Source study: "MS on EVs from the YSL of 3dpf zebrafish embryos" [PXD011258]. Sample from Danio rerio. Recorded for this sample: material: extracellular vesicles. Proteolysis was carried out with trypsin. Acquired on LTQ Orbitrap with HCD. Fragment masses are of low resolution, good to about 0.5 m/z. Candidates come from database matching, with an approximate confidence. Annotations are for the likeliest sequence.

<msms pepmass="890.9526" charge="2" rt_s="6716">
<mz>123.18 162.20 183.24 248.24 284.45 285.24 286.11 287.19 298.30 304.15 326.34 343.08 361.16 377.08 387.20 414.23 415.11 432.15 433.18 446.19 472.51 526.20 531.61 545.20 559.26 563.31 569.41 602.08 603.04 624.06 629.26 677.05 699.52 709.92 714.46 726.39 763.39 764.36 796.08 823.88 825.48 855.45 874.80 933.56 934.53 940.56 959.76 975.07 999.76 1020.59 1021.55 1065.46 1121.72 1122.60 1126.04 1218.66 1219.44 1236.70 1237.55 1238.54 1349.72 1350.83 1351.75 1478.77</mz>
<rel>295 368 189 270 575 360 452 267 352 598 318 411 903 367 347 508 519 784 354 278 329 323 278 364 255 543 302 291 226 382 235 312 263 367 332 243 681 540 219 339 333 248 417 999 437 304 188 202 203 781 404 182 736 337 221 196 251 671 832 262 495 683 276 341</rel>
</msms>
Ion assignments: {"a1": 162.20, "y2": 248.24, "b2-H2O": 286.11, "b2": 304.15, "b3-H2O": 343.08, "b3": 361.16, "y3": 377.08, "b4-H2O": 414.23, "b4": 432.15, "b5": 545.20, "y5": 563.31, "y7": 763.39, "y9": 933.56, "y9 13C": 934.53, "y10": 1020.59, "y10 13C": 1021.55, "y11": 1121.72, "y11 13C": 1122.60, "b12 or y12-H2O": 1218.66, "y12": 1236.70, "y13": 1349.72}
Rank 1: [+42.0106]-FNGALDTSGLSLSVETK (prob. 65%)
Measured neutral mass: 1779.891 Da